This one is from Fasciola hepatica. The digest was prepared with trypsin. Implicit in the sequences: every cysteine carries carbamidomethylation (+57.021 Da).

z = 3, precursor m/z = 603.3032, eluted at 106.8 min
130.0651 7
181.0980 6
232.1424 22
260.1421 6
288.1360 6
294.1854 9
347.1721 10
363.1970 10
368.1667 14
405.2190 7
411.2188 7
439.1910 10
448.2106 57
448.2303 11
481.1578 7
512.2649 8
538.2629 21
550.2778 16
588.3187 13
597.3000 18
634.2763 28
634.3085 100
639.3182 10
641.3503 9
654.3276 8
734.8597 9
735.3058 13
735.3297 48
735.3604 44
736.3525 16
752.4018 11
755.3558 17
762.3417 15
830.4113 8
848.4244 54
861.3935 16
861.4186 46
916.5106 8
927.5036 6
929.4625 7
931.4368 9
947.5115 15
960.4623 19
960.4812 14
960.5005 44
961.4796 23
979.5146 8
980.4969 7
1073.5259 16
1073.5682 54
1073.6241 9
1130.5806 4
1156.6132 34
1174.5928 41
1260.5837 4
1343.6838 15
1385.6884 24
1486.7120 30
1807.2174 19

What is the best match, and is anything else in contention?
(-17.03)-QPITSDHVVLTWTDGR (prob. 0.99)

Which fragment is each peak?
{"y2+": 232.1424, "y3+": 347.1721, "y4+": 448.2106, "y6+": 735.3297, "y7+": 848.4244, "y8+": 947.5115, "y12+": 1385.6884, "y13+": 1486.7120, "b7+": 762.3417, "b8+": 861.4186, "b9+": 960.4812, "b10+": 1073.5682, "b11+": 1174.5928, "y7-H2O+": 830.4113, "y13-H2O++": 734.8597, "y13-NH3++": 735.3604, "b4-H2O+": 405.2190, "b11-H2O+": 1156.6132, "b12-NH3+": 1343.6838, "a2+": 181.0980, "a3+": 294.1854, "p-H2O+++": 597.3000, "internal-TW-CO": 260.1421, "internal-TW": 288.1360}

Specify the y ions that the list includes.
y2, y3, y4, y6, y7, y8, y12 and y13.

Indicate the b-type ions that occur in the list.
b7, b8, b9, b10 and b11.

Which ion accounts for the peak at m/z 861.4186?
m/z 861.4186 is b8+: the first 8 residues (QPITSDHV), charge 1+.